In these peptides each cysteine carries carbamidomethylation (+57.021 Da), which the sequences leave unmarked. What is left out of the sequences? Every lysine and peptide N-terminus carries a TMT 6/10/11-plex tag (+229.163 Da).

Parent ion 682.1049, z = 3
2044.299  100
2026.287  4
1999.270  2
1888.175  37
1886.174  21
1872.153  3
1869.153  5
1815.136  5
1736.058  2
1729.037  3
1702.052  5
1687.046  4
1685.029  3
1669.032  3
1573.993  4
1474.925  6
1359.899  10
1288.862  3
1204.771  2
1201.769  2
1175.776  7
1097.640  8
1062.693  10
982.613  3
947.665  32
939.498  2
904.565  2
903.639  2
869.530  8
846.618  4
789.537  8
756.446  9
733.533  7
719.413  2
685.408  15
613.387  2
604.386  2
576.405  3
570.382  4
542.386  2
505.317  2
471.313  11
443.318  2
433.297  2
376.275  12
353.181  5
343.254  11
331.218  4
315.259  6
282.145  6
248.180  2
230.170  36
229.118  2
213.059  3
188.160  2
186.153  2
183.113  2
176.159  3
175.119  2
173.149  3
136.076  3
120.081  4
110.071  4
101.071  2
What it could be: {"LQVDALIDTIKK": "99%"}
PTMs: only the fixed ones | Elemental formula: C85[13C]12H169N18[15N]3O25 | Calculated monoisotopic mass: 2043.2912 Da | Error: +0.8 ppm | Matched intensity: 67% | Backbone bonds with an ion: 11 of 11 | Taxon: Homo sapiens | Residues whose order the peaks leave open: none
Fragment assignments: 101.071 (Imm-Q), 230.170 (cleaved tag), 315.259 (a1), 343.254 (b1), 376.275 (y1), 443.318 (a2), 471.313 (b2), 542.386 (a3), 570.382 (b3), 685.408 (b4), 733.533 (y2), 756.446 (b5), 846.618 (y3), 869.530 (b6), 947.665 (y4), 982.613 (b7), 1062.693 (y5), 1097.640 (b8), 1175.776 (y6), 1288.862 (y7), 1359.899 (y8), 1474.925 (y9), 1573.993 (y10), 1669.032 (b11), 1685.029 (y11-NH3), 1702.052 (y11), 2044.299 (prec)

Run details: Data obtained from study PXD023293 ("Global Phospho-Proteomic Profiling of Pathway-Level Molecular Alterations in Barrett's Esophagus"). In terms of species, the sample is from Homo sapiens. The sample: material: esophageal biopsy; multiplexed: Barrett's esophagus, paired adjacent normal and non-Barrett's control biopsies. The sample was digested using trypsin. Instrument used: Q Exactive HF-X. Processing: isotope clusters collapsed and converted to charge 1; other peaks left as measured.